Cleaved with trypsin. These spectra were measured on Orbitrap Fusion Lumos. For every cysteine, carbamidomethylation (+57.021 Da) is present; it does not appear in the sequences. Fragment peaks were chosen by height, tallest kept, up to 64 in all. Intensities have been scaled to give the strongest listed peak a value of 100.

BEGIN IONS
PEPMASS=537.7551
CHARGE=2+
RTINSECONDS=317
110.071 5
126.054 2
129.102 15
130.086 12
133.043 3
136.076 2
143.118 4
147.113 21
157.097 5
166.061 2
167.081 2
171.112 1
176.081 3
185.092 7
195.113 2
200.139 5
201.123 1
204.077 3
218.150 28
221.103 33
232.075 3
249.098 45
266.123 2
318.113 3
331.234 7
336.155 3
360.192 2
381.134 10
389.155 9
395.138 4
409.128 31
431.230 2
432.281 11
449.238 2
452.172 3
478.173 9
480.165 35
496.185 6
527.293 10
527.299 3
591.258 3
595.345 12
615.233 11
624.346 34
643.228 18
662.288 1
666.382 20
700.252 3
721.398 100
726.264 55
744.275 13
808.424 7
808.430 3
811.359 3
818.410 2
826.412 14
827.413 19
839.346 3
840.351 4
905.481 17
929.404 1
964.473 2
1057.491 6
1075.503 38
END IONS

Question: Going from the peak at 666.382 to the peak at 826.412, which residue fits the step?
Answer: A gap of 160.030 fits cysteine (C) with carbamidomethylation, residue mass 160.031.

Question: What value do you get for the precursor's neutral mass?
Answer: Evaluating 2 × (m/z − 1.00728) gives 1073.496 Da.

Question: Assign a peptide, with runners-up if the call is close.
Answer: [Gln->pyro-Glu]-QHCAYTIAK
Match confidence: near certain

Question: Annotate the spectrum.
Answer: 147.11 is y1; 218.15 is y2; 331.23 is y3; 432.28 is y4; 595.35 is y5; 666.38 is y6; 826.41 is y7; 249.10 is b2; 409.13 is b3; 480.17 is b4; 643.23 is b5; 744.28 is b6; 129.10 is y1-H2O; 130.09 is y1-NH3; 200.14 is y2-H2O; 201.12 is y2-NH3; 232.08 is b2-NH3; 726.26 is b6-H2O; 839.35 is b7-H2O; 221.10 is a2; 381.13 is a3; 452.17 is a4; 615.23 is a5; 336.16 is AYT internal; 395.14 is CAY internal; 449.24 is AYTI internal; 496.19 is CAYT internal; 110.07 is immonium H; 133.04 is immonium C(cam); 136.08 is immonium Y